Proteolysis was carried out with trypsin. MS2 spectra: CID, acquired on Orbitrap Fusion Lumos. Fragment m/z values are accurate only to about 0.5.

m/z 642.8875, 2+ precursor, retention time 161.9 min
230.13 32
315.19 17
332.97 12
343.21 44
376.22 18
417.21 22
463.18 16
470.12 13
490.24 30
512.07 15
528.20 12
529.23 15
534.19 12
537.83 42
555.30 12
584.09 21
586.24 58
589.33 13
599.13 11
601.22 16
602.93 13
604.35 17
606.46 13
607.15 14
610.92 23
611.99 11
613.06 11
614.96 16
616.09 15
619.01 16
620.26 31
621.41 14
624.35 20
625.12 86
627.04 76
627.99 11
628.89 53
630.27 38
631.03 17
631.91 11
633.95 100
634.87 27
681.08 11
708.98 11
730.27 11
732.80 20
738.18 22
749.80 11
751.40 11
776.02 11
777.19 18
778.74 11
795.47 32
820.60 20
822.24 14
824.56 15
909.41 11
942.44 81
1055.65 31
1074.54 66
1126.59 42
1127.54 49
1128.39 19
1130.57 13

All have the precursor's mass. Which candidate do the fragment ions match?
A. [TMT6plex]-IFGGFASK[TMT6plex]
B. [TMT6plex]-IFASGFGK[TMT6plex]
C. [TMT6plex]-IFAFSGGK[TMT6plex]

Candidate A: [TMT6plex]-IFGGFASK[TMT6plex].

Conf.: high
Matched peaks: 315.19 (a1); 343.21 (b1); 376.22 (y1); 463.18 (y2); 490.24 (b2); 529.23 (b3-H2O); 534.19 (y3); 604.35 (b4); 633.95 (precursor-H2O^2); 751.40 (b5); 795.47 (y6); 909.41 (b7); 942.44 (y7)